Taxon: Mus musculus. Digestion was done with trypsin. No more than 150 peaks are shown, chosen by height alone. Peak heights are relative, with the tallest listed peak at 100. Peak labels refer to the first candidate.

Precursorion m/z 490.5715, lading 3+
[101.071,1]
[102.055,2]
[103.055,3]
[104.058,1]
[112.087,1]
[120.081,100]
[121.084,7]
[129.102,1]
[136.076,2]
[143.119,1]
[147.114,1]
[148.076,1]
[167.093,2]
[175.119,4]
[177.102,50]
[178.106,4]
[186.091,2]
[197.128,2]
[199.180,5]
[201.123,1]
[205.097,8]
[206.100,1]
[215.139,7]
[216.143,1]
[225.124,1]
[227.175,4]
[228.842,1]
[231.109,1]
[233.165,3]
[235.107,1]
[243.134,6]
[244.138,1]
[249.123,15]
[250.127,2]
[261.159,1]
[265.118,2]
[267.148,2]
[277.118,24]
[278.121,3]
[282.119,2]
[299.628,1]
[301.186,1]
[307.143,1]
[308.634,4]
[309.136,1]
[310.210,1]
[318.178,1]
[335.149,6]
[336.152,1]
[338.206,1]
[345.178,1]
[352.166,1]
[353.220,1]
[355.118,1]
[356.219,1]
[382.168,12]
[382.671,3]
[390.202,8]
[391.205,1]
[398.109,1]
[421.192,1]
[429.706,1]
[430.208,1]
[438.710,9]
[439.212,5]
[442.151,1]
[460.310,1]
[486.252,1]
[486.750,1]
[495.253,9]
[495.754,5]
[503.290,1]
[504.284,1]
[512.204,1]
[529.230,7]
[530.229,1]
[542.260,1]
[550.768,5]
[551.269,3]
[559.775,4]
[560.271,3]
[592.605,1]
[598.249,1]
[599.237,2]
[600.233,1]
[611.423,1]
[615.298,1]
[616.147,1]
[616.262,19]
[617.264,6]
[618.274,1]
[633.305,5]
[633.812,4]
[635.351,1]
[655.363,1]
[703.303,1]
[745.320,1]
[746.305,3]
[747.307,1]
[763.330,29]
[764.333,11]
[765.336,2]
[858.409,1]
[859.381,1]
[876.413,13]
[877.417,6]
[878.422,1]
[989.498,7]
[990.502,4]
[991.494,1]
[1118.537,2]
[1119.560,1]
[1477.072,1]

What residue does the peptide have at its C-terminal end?
It is arginine (R).

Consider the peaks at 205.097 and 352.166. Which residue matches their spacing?
The spacing comes out at 147.069. That corresponds to phenylalanine (F), residue mass 147.068.

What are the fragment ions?
* 175.119 = y1
* 335.149 = y2
* 529.230 = y3
* 265.118 = y3(2+)
* 616.262 = y4
* 308.634 = y4(2+)
* 763.330 = y5
* 382.168 = y5(2+)
* 876.413 = y6
* 438.710 = y6(2+)
* 989.498 = y7
* 495.253 = y7(2+)
* 1118.537 = y8
* 559.775 = y8(2+)
* 633.305 = y9(2+)
* 205.097 = b2
* 352.166 = b3
* 512.204 = y3-17
* 598.249 = y4-18
* 599.237 = y4-17
* 299.628 = y4-18(2+)
* 745.320 = y5-18
* 746.305 = y5-17
* 858.409 = y6-18
* 859.381 = y6-17
* 429.706 = y6-18(2+)
* 486.252 = y7-18(2+)
* 550.768 = y8-18(2+)
* 177.102 = a2
* 199.180 = LL-28 internal
* 215.139 = EL-28 internal
* 225.124 = EL-18 internal
* 227.175 = LL internal
* 233.165 = LF-28 internal
* 235.107 = FS internal
* 243.134 = EL internal
* 249.123 = FE-28 internal
* 261.159 = LF internal
* 277.118 = FE internal
* 282.119 = SH(cam) internal
* 338.206 = ELL-18 internal
* 355.118 = H(cam)C(cam) internal
* 356.219 = ELL internal
* 390.202 = FEL internal
* 442.151 = SH(cam)C(cam) internal
* 102.055 = E immonium
* 112.087 = R-17 immonium
* 120.081 = F immonium
* 121.084 = F immonium+i
* 178.106 = a2+i
* 206.100 = b2+i
* 216.143 = EL-28 internal+i
* 244.138 = EL internal+i
* 250.127 = FE-28 internal+i
* 278.121 = FE internal+i
* 309.136 = y4(2+)+i
* 336.152 = y2+i
* 382.671 = y5(2+)+i
* 391.205 = FEL internal+i
* 430.208 = y6-18(2+)+i
* 439.212 = y6(2+)+i
* 486.750 = y7-18(2+)+i
* 495.754 = y7(2+)+i
* 530.229 = y3+i
* 551.269 = y8-18(2+)+i
* 560.271 = y8(2+)+i
* 617.264 = y4+i
* 633.812 = y9(2+)+i
* 747.307 = y5-17+i
* 764.333 = y5+i
* 765.336 = y5+2i
* 877.417 = y6+i
* 878.422 = y6+2i
* 990.502 = y7+i

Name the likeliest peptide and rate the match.
GFFELLFSH(cam)C(cam)R [0.90]